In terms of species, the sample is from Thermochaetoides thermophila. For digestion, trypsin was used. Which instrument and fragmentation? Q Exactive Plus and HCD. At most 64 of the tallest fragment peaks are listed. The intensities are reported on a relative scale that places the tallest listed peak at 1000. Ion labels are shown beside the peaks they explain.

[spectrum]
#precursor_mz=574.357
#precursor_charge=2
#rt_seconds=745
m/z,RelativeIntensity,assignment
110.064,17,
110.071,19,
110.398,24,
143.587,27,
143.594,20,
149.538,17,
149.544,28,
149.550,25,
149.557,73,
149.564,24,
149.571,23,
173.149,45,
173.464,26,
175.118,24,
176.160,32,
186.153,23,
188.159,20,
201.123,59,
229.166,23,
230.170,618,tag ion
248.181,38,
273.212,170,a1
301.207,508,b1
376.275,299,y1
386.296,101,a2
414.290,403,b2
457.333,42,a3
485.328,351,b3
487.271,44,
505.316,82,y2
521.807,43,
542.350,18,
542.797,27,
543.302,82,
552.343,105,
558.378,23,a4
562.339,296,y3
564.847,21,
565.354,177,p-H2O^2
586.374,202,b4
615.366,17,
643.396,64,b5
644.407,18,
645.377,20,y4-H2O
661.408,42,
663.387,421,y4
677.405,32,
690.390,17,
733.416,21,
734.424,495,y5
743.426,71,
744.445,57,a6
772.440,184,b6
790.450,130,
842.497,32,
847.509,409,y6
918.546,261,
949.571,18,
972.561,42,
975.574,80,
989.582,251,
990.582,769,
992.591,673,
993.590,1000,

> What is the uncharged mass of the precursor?
1146.699 Da, the result of (m/z minus 1.00728) times 2.

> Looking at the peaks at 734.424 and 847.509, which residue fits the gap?
Subtraction gives 113.085, which matches the residue mass of leucine or isoleucine (L/I) (113.084).

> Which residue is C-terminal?
Lysine, written K.

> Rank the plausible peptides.
  [+229.1629]-ALATGEK[+229.1629]	high, 99%

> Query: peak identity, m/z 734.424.
m/z 734.424: y5, the last 5 residues (ATGEK), charge 1+.

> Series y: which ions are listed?
y1, y2, y3, y4, y5 and y6.

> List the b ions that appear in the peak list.
b1, b2, b3, b4, b5 and b6.